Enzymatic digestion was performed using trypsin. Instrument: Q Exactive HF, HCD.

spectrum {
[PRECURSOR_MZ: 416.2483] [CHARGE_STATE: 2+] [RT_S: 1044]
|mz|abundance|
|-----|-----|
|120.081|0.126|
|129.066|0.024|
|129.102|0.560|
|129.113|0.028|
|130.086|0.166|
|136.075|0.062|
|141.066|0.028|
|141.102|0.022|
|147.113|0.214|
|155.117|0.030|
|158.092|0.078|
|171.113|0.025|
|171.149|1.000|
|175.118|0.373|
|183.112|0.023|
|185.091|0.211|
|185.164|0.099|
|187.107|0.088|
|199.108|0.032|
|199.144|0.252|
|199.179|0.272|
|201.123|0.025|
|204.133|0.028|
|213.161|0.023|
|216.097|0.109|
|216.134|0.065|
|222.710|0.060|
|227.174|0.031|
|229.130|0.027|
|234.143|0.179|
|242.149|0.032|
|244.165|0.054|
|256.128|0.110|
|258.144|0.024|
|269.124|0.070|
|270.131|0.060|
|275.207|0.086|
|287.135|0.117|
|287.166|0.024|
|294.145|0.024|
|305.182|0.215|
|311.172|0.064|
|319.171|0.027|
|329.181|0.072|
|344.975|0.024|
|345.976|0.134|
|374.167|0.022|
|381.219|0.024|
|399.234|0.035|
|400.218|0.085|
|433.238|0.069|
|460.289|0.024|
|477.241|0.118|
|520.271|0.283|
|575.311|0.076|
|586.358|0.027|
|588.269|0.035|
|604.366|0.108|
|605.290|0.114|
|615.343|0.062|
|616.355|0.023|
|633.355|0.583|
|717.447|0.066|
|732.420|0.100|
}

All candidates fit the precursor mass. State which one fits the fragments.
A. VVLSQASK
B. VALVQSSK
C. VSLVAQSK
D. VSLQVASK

Best fit: A
Matched b and y ions by option: 8 for A, 4 for B, 5 for C and 5 for D.

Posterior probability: 0.99
Fragment matches:
y1	147.113
y2	234.143
y3	305.182
y4	433.238
y5	520.271
y6	633.355
y7	732.420
b2	199.144
y1-H2O	129.102
y1-NH3	130.086
y2-H2O	216.134
y6-H2O	615.343
a2	171.149
LS-H2O internal	183.112
VL-CO internal	185.164
LS internal	201.123
VL internal	213.161
SQ internal	216.097
SQA-H2O internal	269.124
SQA internal	287.135
LSQ-H2O internal	311.172
LSQ internal	329.181
SQAS internal	374.167
LSQA internal	400.218